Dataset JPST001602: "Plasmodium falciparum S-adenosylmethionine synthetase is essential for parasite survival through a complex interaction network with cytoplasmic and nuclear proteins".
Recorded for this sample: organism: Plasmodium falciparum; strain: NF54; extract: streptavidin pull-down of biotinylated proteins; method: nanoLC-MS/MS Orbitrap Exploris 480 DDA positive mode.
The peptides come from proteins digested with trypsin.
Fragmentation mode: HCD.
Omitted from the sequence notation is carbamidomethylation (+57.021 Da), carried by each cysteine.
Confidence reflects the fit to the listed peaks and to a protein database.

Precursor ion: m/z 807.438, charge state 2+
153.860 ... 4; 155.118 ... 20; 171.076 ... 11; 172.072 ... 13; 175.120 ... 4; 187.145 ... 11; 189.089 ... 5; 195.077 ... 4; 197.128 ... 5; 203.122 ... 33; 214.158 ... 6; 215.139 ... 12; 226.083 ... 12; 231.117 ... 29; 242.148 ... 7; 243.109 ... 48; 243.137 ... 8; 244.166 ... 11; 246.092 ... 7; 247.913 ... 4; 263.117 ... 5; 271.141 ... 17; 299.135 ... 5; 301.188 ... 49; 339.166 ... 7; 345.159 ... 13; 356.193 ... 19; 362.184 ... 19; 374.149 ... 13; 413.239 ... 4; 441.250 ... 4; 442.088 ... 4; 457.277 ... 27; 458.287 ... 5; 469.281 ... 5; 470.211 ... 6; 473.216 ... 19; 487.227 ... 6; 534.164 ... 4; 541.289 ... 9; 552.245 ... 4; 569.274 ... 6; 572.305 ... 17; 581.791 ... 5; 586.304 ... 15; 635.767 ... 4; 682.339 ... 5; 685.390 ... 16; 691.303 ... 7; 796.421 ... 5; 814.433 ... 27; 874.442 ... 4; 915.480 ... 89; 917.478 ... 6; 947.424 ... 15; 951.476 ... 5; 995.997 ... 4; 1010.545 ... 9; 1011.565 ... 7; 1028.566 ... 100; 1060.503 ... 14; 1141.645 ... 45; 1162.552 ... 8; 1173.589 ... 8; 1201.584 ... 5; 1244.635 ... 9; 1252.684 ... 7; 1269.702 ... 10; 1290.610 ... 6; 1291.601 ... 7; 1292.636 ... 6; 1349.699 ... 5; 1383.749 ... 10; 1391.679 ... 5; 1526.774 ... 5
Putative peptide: VMNQLLTEIDGVGPK (0.99)
PTMs: none; Elemental formula: C70H120N18O23S; Calculated mass: 1612.8494 Da; Precursor neutral mass: 1612.861 Da
Fragment annotation:
| m/z | ion |
|---|---|
| 1028.57 | y10+ |
| 915.48 | y9+ |
| 301.19 | y3+ |
| 243.11 | NQ internal |
| 1141.65 | y11+ |
| 203.12 | a2+ |
| 231.12 | b2+ |
| 814.43 | y8+ |
| 457.28 | y5+ |
| 356.19 | NQL internal |
| 473.22 | b4+ |
| 572.31 | y6+ |
| 685.39 | y7+ |
| 586.30 | b5+ |
| 374.15 | MNQ internal |
| 345.16 | b3+ |
| 215.14 | LT internal |
| 187.15 | LT-CO internal |
| 244.17 | y2+ |
| 1269.70 | y12+ |
| 1383.75 | y13+ |
| 1010.55 | y10-H2O+ |
| 1252.68 | y12-NH3+ |
| 246.09 | MN internal |
| 242.15 | QL internal |
| 569.27 | b5-NH3+ |
| 214.16 | QL-CO internal |
| 197.13 | LT-H2O internal |
| 469.28 | NQLL internal |
| 796.42 | y8-H2O+ |
Probable co-eluting peptide: GNVVAILGAQWGDEGK, 2+, precursor 807.42. Ions: b2+ 172.07, b3+ 271.14, b5+ 441.25, y6+ 691.30, y9+ 947.42, y10+ 1060.50, y11+ 1173.59, y12+ 1244.64